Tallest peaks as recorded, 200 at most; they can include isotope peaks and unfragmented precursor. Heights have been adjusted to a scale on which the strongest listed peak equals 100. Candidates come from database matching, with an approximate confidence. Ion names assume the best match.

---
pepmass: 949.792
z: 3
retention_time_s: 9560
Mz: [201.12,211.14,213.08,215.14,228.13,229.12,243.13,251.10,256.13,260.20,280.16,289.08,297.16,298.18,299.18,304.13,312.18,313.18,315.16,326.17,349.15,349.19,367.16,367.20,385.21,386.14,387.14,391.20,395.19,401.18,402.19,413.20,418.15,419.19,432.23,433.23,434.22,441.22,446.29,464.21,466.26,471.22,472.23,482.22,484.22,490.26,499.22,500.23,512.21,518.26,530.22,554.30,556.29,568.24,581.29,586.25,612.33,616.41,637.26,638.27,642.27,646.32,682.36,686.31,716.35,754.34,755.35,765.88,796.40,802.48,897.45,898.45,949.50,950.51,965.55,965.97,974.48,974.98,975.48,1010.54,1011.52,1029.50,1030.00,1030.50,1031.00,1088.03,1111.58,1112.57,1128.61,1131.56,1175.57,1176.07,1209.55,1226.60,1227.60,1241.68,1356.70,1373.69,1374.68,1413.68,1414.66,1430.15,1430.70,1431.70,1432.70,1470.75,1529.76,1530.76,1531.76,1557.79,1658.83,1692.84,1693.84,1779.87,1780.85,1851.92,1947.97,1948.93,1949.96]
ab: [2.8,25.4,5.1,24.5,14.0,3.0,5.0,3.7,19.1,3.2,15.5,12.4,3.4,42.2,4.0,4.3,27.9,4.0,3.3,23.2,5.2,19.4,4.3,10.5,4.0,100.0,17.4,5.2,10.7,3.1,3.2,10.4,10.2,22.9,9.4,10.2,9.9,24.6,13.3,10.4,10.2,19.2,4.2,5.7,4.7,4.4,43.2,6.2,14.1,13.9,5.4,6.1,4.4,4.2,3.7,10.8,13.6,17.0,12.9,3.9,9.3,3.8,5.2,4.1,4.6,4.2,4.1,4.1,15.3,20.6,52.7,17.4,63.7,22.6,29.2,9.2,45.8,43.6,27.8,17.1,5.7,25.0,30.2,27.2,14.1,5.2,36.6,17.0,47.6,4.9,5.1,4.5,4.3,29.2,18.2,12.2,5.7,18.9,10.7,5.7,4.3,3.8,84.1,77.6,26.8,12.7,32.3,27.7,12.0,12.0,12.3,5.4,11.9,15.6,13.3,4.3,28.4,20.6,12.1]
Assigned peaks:
312.18  y2 +HR
441.22  y3 +E
554.30  y4 +I
682.36  y5 +Q
796.40  y6 +N
897.45  y7 +T
1010.54  y8 +I
1111.58  y9 +T
556.29  y9(2+)
1226.60  y10 +D
1373.69  y11 +F
1430.70  y12 +G
1529.76  y13 +V
1692.84  y14 +Y
1779.87  y15 +S
1947.97  y17 +PA
974.48  y17(2+)
1088.03  y19(2+) +VQ
1131.56  y20(2+) +S
289.08  b2 +[Acetyl]-MD
386.14  b3 +P
499.22  b4 +L
586.25  b5 +S
1413.68  y12-17
965.97  y17-17(2+)
1029.50  y18-18(2+)
568.24  b5-18
754.34  b7-18
471.22  a4
201.12  internal-LS
211.14  internal-PL
213.08  internal-DP
215.14  internal-TI
228.13  internal-VQ
243.13  internal-IE
251.10  internal-SY
256.13  internal-PAS
280.16  internal-PLS-18
297.16  internal-QPA
298.18  internal-PLS
315.16  internal-SVQ
326.17  internal-DPL
385.21  internal-PLSS
413.20  internal-DPLS
419.19  internal-PASY
518.26  internal-PASYV
612.33  internal-PLSSVQ
299.18  internal-PLS M+1
313.18  y2 M+1
387.14  b3 M+1
472.23  a4 M+1
500.23  b4 M+1
755.35  b7-18 M+1
974.98  y17(2+) M+1
975.48  y17(2+) M+2
1030.00  y18-18(2+) M+1
1030.50  y18-18(2+) M+2
1031.00  y18-18(2+) M+3
1227.60  y10 M+1
1431.70  y12 M+1
1432.70  y12 M+2
1530.76  y13 M+1
1531.76  y13 M+2
Putative peptide: [Acetyl]-MDPLSSVQPASYVGFDTITNQIEHR
Estimated confidence: high
Formula: C124H191N33O42S
Calculated monoisotopic mass: 2846.3545 Da
Matched intensity: 68%
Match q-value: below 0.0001
Protein match: Cell division control protein 10 (CDC10, P25342)
Protein positions: 1-25
Species: Saccharomyces cerevisiae

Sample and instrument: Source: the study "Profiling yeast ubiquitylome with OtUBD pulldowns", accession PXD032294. Species sampled: Saccharomyces cerevisiae. The sample: material: whole cell lysate, affinity pulldown eluate; medium: YPD; time: mid-exponential phase. The protease used was trypsin. Run on Q Exactive.